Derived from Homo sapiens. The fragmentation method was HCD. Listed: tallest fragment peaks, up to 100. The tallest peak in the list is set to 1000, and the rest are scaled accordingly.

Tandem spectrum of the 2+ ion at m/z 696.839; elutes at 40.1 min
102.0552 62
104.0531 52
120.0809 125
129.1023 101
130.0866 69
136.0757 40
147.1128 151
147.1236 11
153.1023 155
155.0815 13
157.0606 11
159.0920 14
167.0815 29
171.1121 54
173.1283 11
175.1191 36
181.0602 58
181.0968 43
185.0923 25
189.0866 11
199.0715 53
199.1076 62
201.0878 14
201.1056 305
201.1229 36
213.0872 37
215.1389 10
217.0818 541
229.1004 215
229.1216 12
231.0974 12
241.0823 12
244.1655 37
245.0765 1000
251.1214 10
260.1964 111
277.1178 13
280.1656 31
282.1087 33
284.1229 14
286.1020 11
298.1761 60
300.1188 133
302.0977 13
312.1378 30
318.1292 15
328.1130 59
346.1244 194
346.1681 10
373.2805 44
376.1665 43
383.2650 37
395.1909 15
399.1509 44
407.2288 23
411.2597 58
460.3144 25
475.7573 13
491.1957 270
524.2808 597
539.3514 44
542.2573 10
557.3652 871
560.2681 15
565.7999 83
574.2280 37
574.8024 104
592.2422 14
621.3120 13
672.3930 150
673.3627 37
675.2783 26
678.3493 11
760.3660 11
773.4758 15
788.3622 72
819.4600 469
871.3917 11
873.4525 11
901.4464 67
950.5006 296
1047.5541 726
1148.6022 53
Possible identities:
1) DETPMFDPSLLK	secure
Modified residues: none
Share of listed intensity explained: 88%
Cleavages seen: 10 of 11
Residues whose order the peaks leave open: D1-E2
Fragment annotation: 245.0765 = b2, 557.3652 = y5, 1047.5541 = y9, 524.2808 = y9 2+, 217.0818 = a2, 819.4600 = y7, 201.1056 = internal PM-CO, 950.5006 = y8, 491.1957 = internal PMFD, 229.1004 = internal PM, 346.1244 = b3, 147.1128 = y1, 672.3930 = y6, 300.1188 = internal DPS, 120.0809 = imm F, 260.1964 = y2, 574.8024 = y10 2+, 129.1023 = y1-H2O, 565.7999 = y10-H2O 2+, 130.0866 = y1-NH3, 102.0552 = imm E, 199.1076 = internal TP, 298.1761 = internal PSL, 328.1130 = b3-H2O, 411.2597 = internal PSLL, 171.1121 = internal TP-CO, 1148.6022 = y10, 104.0531 = imm M, 539.3514 = y5-H2O, 373.2805 = y3, 181.0968 = internal TP-H2O, 376.1665 = internal PMF, 213.0872 = internal DP, 201.1229 = internal SL, 282.1087 = internal DPS-H2O, 280.1656 = internal PSL-H2O, 167.0815 = internal PS-H2O, 675.2783 = internal PMFDPS, 460.3144 = y4, 185.0923 = internal PS, 318.1292 = a3, 475.7573 = y8 2+, 231.0974 = internal ET, 173.1283 = internal SL-CO